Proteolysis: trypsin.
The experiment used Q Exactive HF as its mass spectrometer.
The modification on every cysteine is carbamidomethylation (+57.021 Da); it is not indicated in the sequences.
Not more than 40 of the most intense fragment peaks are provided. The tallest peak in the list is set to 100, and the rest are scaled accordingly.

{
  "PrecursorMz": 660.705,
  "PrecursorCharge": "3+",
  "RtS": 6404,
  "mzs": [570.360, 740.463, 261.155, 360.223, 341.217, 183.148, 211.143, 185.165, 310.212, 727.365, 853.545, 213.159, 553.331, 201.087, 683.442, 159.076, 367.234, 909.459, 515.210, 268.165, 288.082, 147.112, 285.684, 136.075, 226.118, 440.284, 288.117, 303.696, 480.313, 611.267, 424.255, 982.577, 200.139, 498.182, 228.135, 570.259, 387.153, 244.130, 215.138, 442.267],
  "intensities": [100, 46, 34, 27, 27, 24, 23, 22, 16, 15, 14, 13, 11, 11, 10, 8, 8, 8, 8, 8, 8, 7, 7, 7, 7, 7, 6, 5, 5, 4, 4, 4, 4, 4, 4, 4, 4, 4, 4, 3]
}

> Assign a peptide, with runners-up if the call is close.
LVQVGDDISAELGIPIVNK (near certain)

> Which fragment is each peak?
147.112	y1 +K
261.155	y2 +N
360.223	y3 +V
570.360	y5 +PI
285.684	y5²⁺
683.442	y6 +I
740.463	y7 +G
853.545	y8 +L
213.159	b2 +LV
341.217	b3 +Q
440.284	b4 +V
727.365	b7 +GDD
244.130	y2-NH3
553.331	y5-NH3
909.459	b9-H2O
185.165	a2
159.076	int SA
183.148	int IP-CO
200.139	int VQ-CO
201.087	int AE
211.143	int IP
228.135	int VQ
268.165	int GIP
288.082	int GDD
288.117	int SAE
310.212	int PIV
424.255	int PIVN